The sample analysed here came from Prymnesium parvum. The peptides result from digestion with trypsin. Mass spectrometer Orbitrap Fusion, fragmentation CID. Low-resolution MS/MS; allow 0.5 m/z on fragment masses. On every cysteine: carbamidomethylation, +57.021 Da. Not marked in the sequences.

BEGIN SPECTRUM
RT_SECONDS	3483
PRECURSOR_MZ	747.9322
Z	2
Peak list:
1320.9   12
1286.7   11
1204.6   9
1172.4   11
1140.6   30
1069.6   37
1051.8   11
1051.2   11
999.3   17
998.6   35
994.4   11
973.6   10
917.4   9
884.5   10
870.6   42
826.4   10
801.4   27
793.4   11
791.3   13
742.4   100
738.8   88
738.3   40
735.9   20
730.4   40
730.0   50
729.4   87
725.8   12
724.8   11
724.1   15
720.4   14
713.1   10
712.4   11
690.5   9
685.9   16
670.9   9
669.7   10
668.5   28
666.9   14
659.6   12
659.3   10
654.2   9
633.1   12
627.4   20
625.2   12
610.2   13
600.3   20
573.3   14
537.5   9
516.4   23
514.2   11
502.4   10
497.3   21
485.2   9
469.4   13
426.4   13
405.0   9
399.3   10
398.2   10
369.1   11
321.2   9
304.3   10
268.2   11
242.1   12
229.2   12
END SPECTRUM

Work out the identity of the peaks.
304.3: y2 | 516.4: y4 | 742.4: y6 | 870.6: y7 | 998.6: y8 | 1069.6: y9 | 1140.6: y10 | 242.1: b3 | 426.4: b5 | 497.3: b6 | 1320.9: b13 | 398.2: a5 | 469.4: a6 | 627.4: y5-H2O or y11++ | 738.8: prec-H2O++

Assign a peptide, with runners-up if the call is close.
GALLAAQKPELVER
How sure: 99%

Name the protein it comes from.
Uncharacterized protein (AB1Y20_013342, A0AB34ILD7), residues 24 to 37.

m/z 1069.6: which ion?
m/z 1069.6 is labelled y9, which refers to the last 9 residues (AQKPELVER), charge 1+.

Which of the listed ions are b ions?
b3, b5, b6 and b13.

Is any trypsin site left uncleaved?
It has none.